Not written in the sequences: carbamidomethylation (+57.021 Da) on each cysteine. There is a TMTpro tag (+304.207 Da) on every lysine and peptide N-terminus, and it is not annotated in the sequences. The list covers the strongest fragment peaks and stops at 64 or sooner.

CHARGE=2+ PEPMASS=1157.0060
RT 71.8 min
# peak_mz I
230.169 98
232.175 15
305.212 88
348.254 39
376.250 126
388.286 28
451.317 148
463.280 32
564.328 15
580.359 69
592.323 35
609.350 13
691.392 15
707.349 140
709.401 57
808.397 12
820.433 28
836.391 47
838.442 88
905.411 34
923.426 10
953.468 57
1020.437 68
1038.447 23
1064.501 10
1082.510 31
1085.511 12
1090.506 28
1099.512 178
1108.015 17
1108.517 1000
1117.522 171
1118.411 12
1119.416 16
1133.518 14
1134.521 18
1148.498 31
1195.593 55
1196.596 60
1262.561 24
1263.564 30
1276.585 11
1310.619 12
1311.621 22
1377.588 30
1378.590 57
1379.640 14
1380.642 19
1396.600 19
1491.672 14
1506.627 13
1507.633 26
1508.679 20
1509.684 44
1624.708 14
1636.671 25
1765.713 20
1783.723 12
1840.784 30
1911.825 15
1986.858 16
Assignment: ASEDES(+79.97)DLEDEEEK (prob. 98%)
Formula: C79[13C]14H148N17[15N]4O44P
Monoisotopic mass: 2312.0078 Da
Precursor mass error: -4.5 ppm
Explained intensity: 45%
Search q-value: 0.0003
Assigned peaks: 305.212 [whole tag] | 348.254 [a1] | 376.250 [b1] | 451.317 [y1] | 463.280 [b2] | 564.328 [a3] | 580.359 [y2] | 592.323 [b3] | 691.392 [y3-H2O] | 707.349 [b4] | 709.401 [y3] | 808.397 [a5] | 820.433 [y4-H2O] | 836.391 [b5] | 838.442 [y4] | 905.411 [b6-H3PO4] | 953.468 [y5] | 1020.437 [b7-H3PO4] | 1064.501 [y6-H2O] | 1082.510 [y6] | 1108.015 [precursor-H3PO4++] | 1118.411 [b7] | 1119.416 [b7 13C] | 1133.518 [b8-H3PO4] | 1134.521 [b8-H3PO4 13C] | 1148.498 [precursor-NH3++] | 1195.593 [y7] | 1196.596 [y7 13C] | 1262.561 [b9-H3PO4] | 1263.564 [b9-H3PO4 13C] | 1310.619 [y8] | 1377.588 [b10-H3PO4] | 1379.640 [y9-H3PO4] | 1380.642 [y9-H3PO4 13C] | 1506.627 [b11-H3PO4] | 1508.679 [y10-H3PO4]

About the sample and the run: The peptides come from proteins digested with trypsin. The fragments were produced by HCD.